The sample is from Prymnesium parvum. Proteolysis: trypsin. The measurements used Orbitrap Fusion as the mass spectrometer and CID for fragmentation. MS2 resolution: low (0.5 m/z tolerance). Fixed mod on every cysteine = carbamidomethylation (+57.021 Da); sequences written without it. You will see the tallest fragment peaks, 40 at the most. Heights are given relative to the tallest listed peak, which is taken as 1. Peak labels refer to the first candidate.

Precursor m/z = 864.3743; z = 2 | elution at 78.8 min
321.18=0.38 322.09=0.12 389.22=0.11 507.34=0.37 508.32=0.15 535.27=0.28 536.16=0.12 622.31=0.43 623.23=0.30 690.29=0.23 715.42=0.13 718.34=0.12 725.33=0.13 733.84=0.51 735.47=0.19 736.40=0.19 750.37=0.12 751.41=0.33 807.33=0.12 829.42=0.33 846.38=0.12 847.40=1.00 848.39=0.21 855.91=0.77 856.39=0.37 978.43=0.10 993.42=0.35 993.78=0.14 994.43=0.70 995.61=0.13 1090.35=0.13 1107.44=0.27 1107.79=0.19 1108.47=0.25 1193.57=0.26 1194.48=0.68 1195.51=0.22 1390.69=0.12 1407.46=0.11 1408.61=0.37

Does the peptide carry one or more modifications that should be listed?
No reportable modification.

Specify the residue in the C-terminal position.
K, lysine.

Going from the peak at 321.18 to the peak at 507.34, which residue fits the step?
Peak-to-peak difference 186.16; matches tryptophan (W), residue mass 186.08.

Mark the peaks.
321.18 [y3]; 507.34 [y4]; 750.37 [y6]; 993.42 [y8]; 1193.57 [y10]; 535.27 [b5]; 735.47 [b7]; 978.43 [b9]; 389.22 [b4-H2O]; 718.34 [b7-NH3]; 622.31 [y5 or b6]; 846.38 [b8-H2O or y7-H2O]; 847.40 [b8-NH3 or y7-NH3]; 508.32 [y4 M+1]; 536.16 [b5 M+1]

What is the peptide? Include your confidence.
1. DFSGQSLENQDWSSK (prob. 0.99)

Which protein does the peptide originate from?
Ion transport domain-containing protein (AB1Y20_014925, A0AB34JV95), residues 50 to 64.

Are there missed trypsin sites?
No.

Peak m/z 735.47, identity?
The ion observed at m/z 735.47 is b7. It represents the first 7 residues (DFSGQSL), charge 1+.

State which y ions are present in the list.
y3, y4, y6, y8 and y10.